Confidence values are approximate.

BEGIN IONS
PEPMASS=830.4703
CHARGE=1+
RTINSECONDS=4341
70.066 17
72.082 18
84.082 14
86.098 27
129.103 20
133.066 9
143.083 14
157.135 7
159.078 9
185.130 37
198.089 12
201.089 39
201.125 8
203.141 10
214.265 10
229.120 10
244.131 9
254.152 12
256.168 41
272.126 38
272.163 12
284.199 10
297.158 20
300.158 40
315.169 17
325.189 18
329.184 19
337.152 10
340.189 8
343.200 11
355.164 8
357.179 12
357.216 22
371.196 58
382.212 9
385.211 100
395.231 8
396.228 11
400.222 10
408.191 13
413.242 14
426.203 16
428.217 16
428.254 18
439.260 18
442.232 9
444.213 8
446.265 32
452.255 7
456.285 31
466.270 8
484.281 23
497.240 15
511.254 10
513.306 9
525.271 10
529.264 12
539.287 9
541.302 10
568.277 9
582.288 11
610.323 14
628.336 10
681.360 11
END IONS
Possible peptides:
1. LAAEVGSAL 99%
Molecular formula: C36H63N9O13; Monoisotopic mass: 829.4545 Da; Matched intensity: 57%; Protein: Paraneoplastic antigen-like protein 8A (PNMA8A, Q86V59); Measured neutral mass: 829.463 Da
Peak annotations: 385.21 (b4) | 371.20 (internal AAEV) | 256.17 (b3) | 300.16 (internal AEV) | 272.13 (internal AAE) | 185.13 (b2) | 446.27 (y5) | 456.29 (a5) | 86.10 (immonium L/I) | 484.28 (b5) | 357.22 (a4) | 329.18 (y4-18) | 72.08 (immonium V) | 428.25 (y5-18) | 315.17 (internal VGSA) | 610.32 (b7-18) | 357.18 (internal AEVG) | 272.16 (y3-18) | 681.36 (b8-18) | 203.14 (y2) | 541.30 (b6) | 628.34 (b7) | 513.31 (a6) | 244.13 (internal VGS) | 466.27 (b5-18) | 157.14 (a2)

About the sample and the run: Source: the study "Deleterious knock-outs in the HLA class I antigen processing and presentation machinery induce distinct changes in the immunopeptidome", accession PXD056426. Biological source: Homo sapiens. Experimental condition: strain: HAP1; material: cultured cells; extract: HLA class I immunopeptides (W6/32 immunoprecipitation). Digestion: none; peptides measured without protease treatment. The measurements used Q Exactive HF as the mass spectrometer and HCD for fragmentation.